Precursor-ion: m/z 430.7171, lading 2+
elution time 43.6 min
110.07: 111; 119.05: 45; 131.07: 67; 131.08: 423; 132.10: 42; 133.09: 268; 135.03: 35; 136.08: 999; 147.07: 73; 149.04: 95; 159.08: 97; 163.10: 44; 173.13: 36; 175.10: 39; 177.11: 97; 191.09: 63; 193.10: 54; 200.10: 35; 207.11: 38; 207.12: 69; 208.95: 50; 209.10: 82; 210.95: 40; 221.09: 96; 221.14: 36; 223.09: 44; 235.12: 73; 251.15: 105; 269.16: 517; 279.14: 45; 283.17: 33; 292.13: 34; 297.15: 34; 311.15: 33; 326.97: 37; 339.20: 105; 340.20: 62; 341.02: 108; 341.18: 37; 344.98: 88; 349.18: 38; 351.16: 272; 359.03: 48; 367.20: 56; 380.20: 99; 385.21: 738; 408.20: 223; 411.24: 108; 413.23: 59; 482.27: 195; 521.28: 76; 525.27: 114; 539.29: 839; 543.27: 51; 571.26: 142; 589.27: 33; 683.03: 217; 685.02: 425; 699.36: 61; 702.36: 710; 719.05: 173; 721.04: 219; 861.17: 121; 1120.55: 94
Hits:
  SAYGAAAHL [almost certain]
Mass error: +1.0 ppm
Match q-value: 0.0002
Species: Homo sapiens
Residues whose order the peaks leave open: S1-A2
Fragment annotation: 136.08 immonium Y | 539.29 y6 | 702.36 y7 | 269.16 y2 | 131.08 a2 | 482.27 y5 | 110.07 immonium H | 411.24 y4 | 251.15 y2-H2O | 159.08 b2 | 221.09 internal-YG | 209.10 internal-AH | 340.20 y3 | 193.10 internal-YG-CO | 132.10 y1 | 200.10 internal-GAA | 292.13 internal-AYG

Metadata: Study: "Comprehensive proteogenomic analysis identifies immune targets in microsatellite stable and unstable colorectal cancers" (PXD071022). Taxon: Homo sapiens. The sample: material: primary tumor tissue (colon); clinical group: colorectal adenocarcinoma; extract: HLA class I peptides (W6/32 immunoprecipitation). Digestion protocol: none (no protease). Source instrument: Orbitrap Ascend.